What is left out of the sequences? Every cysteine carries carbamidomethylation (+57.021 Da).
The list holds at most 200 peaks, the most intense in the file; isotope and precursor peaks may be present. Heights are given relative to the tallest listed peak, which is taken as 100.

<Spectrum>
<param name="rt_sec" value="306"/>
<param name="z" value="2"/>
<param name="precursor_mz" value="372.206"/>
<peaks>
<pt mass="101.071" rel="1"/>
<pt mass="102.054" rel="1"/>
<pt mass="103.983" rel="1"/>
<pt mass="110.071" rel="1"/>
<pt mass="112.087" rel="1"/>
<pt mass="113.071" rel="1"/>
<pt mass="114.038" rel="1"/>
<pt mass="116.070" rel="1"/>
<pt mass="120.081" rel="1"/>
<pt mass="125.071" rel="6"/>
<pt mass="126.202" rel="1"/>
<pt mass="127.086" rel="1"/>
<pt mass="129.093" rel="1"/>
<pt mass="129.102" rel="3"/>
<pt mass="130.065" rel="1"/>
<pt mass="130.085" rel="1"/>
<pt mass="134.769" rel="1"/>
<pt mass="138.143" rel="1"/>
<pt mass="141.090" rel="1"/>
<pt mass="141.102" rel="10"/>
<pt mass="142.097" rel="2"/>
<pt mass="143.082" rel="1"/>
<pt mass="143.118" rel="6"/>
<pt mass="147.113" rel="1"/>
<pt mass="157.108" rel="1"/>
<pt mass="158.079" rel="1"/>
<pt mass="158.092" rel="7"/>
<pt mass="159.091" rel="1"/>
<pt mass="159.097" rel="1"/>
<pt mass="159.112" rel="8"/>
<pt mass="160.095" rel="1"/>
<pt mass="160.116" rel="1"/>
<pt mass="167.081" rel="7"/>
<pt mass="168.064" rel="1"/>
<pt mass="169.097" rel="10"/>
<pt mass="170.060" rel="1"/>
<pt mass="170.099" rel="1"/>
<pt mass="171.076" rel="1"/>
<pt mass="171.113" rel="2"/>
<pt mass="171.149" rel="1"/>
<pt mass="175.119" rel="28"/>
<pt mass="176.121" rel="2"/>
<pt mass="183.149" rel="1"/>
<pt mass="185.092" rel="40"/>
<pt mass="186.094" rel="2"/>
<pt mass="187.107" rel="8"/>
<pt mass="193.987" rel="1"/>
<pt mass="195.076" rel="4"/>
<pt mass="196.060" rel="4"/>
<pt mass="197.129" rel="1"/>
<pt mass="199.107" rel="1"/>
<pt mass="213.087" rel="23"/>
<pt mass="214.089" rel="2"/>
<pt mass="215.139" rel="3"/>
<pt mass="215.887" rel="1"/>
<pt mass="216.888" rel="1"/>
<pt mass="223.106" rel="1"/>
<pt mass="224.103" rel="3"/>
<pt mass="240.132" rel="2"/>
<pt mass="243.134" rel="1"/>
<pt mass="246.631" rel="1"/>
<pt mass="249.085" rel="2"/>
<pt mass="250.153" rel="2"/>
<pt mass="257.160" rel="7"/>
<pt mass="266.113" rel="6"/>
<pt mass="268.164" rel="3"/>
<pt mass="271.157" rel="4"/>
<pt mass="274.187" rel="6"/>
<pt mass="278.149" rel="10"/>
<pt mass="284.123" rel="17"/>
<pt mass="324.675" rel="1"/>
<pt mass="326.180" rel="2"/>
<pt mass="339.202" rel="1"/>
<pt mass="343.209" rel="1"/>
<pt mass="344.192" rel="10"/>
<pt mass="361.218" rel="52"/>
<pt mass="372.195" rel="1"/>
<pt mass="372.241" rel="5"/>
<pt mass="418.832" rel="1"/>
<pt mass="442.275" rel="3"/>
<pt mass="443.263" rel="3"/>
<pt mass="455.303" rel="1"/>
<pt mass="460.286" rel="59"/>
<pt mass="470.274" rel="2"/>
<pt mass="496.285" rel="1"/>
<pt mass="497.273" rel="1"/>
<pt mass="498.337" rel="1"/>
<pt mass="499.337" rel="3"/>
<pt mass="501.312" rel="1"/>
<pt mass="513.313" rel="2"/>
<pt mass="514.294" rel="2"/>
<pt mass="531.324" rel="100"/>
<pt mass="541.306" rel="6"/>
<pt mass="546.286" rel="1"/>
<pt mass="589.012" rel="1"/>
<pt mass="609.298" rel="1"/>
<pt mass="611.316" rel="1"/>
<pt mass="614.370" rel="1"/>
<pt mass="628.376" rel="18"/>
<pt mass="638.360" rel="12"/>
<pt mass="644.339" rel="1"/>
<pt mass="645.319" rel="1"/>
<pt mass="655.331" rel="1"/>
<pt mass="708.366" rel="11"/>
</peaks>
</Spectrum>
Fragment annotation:
Imm-R-NH3	112.087
internal PA-CO	141.102
internal AV-CO	143.118
y1-H2O	157.108
y1-NH3	158.092
y1-NH3 13C	159.097
internal VS-CO	159.112
internal VS-CO 13C	160.116
internal PA	169.097
internal PA 13C	170.099
internal AV	171.113
y1	175.119
y1 13C	176.121
a2	185.092
a2 13C	186.094
internal VS	187.107
b2-H2O	195.076
b2	213.087
b2 13C	214.089
y2-NH3	257.160
b3-H2O	266.113
internal PAV	268.164
y2	274.187
b3	284.123
y3-H2O	343.209
y3-NH3	344.192
y3	361.218
y4-H2O	442.275
y4-NH3	443.263
y4	460.286
y5-H2O	513.313
y5-NH3	514.294
y5	531.324
y6	628.376
Proposed peptide: DPAVSVR - 99%
Modifications: none
Calculated mass: 742.3974 Da
Explained intensity: 79%
Cleavages seen: 6 of 6
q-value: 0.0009
Order taken from the database: none

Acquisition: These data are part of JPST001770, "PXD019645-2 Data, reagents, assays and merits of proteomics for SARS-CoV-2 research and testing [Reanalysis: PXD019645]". Digestion protease: trypsin. MS instrument: Orbitrap Fusion Lumos.